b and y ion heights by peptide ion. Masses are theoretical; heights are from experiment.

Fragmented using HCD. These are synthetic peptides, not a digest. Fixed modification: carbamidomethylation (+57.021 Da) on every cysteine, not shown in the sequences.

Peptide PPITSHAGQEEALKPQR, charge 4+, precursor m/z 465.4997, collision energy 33
175.119 20 y(1)
195.113 4 b(2)
200.619 9 y(3)^2
264.666 7 y(4)^2
303.178 25 y(2)
308.197 2 b(3)
317.171 17 b(6)^2
321.208 3 y(5)^2
352.690 4 b(7)^2
356.727 9 y(6)^2
381.201 4 b(8)^2
400.230 100 y(3)
445.230 11 b(9)^2
455.241 12 y(12)^3
485.769 5 y(8)^2
496.277 7 b(5)
509.751 19 b(10)^2
517.934 24 y(14)^3
528.325 20 y(4)
555.629 13 y(15)^3
574.273 32 b(11)^2
578.309 26 y(10)^2
587.980 55 y(16)^3
609.791 23 b(12)^2
613.828 30 y(11)^2
633.336 7 b(6)
641.409 7 y(5)
682.357 10 y(12)^2
704.373 4 b(7)
712.446 7 y(6)
725.873 8 y(13)^2
776.397 16 y(14)^2
832.939 4 y(15)^2
841.489 4 y(7)
970.532 3 y(8)
1155.612 2 y(10)

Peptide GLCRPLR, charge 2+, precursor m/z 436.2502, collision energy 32
171.113 29 b(2)
175.119 100 y(1)
244.126 2 b(4)^2
271.182 9 y(4)^2
288.203 3 y(2)
292.652 3 b(5)^2
331.143 11 b(3)
349.194 3 b(6)^2
351.197 14 y(5)^2
385.256 91 y(3)
407.739 7 y(6)^2
487.245 27 b(4)
541.357 2 y(4)
584.297 4 b(5)
697.381 31 b(6)
701.388 4 y(5)

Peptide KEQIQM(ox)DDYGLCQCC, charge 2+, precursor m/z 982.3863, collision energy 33
179.048 64 y(1)
258.145 5 b(2)
339.079 100 y(2)
386.203 10 b(3)
467.138 11 y(3)
499.287 15 b(4)
502.721 2 b(8)^2
612.764 3 b(10)^2
627.168 14 y(4)
627.346 9 b(5)
774.381 4 b(6)
797.274 2 y(6)
889.408 6 b(7)
1004.435 13 b(8)
1167.499 7 b(9)
1224.520 17 b(10)
1337.604 12 b(11)
1497.635 3 b(12)
1625.693 3 b(13)

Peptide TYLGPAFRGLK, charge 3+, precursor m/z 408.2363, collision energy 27
147.113 8 y(1)
260.197 1 y(2)
265.118 22 b(2)
317.218 1 y(3)
378.202 2 b(3)
394.742 65 y(7)^2
423.253 86 y(8)^2
473.319 2 y(4)
479.795 100 y(9)^2
532.277 1 b(5)
561.327 14 y(10)^2
620.388 5 y(5)
691.425 6 y(6)
788.478 7 y(7)
845.499 10 y(8)

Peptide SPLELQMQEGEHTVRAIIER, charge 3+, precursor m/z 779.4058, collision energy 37
175.119 63 y(1)
185.092 60 b(2)
298.176 28 b(3)
427.219 52 b(4)
547.825 43 y(9)^2
640.857 48 y(11)^2
705.378 22 y(12)^2
769.408 53 y(13)^2
834.928 71 y(14)^2
898.957 49 y(15)^2
955.499 100 y(16)^2
1020.021 35 y(17)^2
1076.563 40 y(18)^2

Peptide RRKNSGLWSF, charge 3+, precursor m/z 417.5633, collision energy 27
166.086 100 y(1)
253.118 38 y(2)
350.204 3 b(6)^2
406.746 27 b(7)^2
499.786 93 b(8)^2
543.302 82 b(9)^2
547.791 9 y(9)^2

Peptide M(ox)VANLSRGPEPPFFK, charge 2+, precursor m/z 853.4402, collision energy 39
147.113 73 y(1)
247.111 53 b(2)
294.181 80 y(2)
318.148 37 b(3)
432.191 5 b(4)
441.250 9 y(3)
538.302 51 y(4)
545.275 7 b(5)
584.793 6 b(11)^2
635.355 100 y(5)
730.388 9 y(13)^2
764.398 7 y(6)
845.430 8 b(8)
918.472 10 y(8)
1071.525 38 b(10)
1161.605 16 y(10)
1274.689 8 y(11)
1388.732 6 y(12)
1459.769 22 y(13)
1558.838 8 y(14)

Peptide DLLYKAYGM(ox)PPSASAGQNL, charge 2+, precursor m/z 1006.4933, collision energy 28
132.102 1 y(1)
229.118 16 b(2)
246.145 15 y(2)
342.202 20 b(3)
374.203 3 y(3)
431.225 4 y(4)
502.262 4 y(5)
505.266 6 b(4)
589.294 6 y(6)
633.361 2 b(5)
660.331 4 y(7)
704.398 12 b(6)
747.363 1 y(8)
755.866 1 b(14)^2
835.896 1 y(16)^2
844.416 8 y(9)
867.461 11 b(7)
883.925 2 b(17)^2
941.469 100 y(10)
1071.518 36 b(9)
1088.504 2 y(11)
1145.526 4 y(12)
1168.571 1 b(10)
1308.589 1 y(13)
1352.656 2 b(12)
1423.693 3 b(13)
1507.721 1 y(15)
1581.762 1 b(15)